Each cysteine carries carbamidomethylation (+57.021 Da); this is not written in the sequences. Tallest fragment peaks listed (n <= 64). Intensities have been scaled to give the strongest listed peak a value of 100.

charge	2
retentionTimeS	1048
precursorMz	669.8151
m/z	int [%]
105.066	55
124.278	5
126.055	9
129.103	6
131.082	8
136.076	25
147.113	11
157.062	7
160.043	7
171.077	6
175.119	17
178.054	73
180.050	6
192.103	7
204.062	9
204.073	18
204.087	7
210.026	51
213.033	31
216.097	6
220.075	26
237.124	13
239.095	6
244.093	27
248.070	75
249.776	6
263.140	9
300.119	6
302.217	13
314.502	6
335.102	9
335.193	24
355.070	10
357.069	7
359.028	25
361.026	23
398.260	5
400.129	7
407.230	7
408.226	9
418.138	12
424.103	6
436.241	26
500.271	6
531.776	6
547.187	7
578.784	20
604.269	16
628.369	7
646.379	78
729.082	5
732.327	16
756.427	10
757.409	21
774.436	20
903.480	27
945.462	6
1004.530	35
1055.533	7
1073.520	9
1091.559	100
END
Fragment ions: 129.103: y1-H2O, 147.113: y1, 220.075: a2, 248.070: b2, 335.102: b3, 335.193: y3, 418.138: b4-H2O, 436.241: y4, 500.271: internal PLTST, 547.187: b5-H2O, 628.369: y6-H2O, 646.379: y6, 756.427: y7-H2O, 757.409: y7-NH3, 774.436: y7, 903.480: y8, 1004.530: y9, 1091.559: y10
Ranked matches:
  SCSTEQPLTSTK	0.99
Formula: C53H91N15O23S; Calculated mass: 1337.6133 Da; Precursor error: +1.8 ppm; Matched intensity: 45%; Protein: Glutamine and serine-rich protein 1 (QSER1, Q2KHR3); Location: 282-293; Taxon: Homo sapiens; Precursor neutral mass: 1337.616 Da; Order not fixed by the main ion series: S1-C2, P7-L8, S10-T11

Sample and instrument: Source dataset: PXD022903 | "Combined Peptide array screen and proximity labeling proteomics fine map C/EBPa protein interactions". Organism of origin: Homo sapiens. Experimental condition: strain: NB4; material: cells; extract: neutravidin pulldown of biotinylated proteins; method: BioID, label-free DDA, Q Exactive HF-X. Enzyme used for proteolysis: trypsin. Ions fragmented via HCD.